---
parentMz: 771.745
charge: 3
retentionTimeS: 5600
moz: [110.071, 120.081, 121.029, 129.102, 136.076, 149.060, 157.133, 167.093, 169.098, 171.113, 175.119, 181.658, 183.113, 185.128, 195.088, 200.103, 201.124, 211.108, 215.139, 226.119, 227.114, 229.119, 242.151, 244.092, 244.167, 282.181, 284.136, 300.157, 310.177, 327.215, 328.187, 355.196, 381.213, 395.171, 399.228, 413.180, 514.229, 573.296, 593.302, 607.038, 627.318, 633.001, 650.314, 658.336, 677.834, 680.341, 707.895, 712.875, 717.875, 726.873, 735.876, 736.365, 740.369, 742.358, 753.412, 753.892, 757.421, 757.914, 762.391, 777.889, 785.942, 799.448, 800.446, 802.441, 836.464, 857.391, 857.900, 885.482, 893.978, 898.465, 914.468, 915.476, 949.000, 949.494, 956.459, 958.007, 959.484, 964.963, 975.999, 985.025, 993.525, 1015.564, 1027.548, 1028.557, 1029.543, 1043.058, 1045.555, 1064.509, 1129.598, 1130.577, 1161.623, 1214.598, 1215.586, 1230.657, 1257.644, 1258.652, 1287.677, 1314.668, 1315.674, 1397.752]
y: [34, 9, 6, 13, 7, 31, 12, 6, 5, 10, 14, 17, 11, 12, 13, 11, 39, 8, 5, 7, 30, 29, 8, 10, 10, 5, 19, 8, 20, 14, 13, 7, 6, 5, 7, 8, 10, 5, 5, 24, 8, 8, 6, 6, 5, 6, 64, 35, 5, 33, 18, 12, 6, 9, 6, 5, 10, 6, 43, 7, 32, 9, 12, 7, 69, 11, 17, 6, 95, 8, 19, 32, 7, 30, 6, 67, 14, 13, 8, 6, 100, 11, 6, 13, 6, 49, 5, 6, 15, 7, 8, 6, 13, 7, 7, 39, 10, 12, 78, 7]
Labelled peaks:
mz,ion
175.12,y1 +R
593.30,y5
1161.62,y11
707.90,y13++ +PR
785.94,y15++ +GV
836.46,y16++ +T
893.98,y17++ +D
958.01,y18++ +Q
993.53,y19++ +A
1043.06,y20++ +V
229.12,b2 +EV
328.19,b3 +V
399.23,b4 +A
1397.75,y13-NH3
949.00,y18-H2O++
949.49,y18-NH3++
211.11,b2-H2O
310.18,b3-H2O
381.21,b4-H2O
201.12,a2
200.10,internal AQ
215.14,internal TI
244.09,internal QD
355.20,internal TGVP
120.08,immonium F
Shortlist:
1. EVVAQDTGVPRPGLSTIFSPSR | 99%
Elemental formula: C101H165N29O33; Calculated mass: 2312.2125 Da; Intensity explained: 42%; Backbone bonds with an ion: 10 of 21; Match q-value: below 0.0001; Protein: Serine/threonine-protein kinase PknG (pknG, P9WI73); Precursor neutral mass: 2312.213 Da
Likely also present: GIRPLFDDITEGHA, 2+, precursor 770.89. Ions: b2 171.11, y2 227.11, y3 284.14, b3 327.22, y4 413.18, y5 514.23, b7 799.45, b8 914.47, b11 1257.64, b12 1314.67

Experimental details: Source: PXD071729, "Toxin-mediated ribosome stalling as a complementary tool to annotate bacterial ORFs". Sampled organism(s): Mycobacterium tuberculosis H37Rv. Protease: trypsin. Data were collected on Orbitrap Eclipse.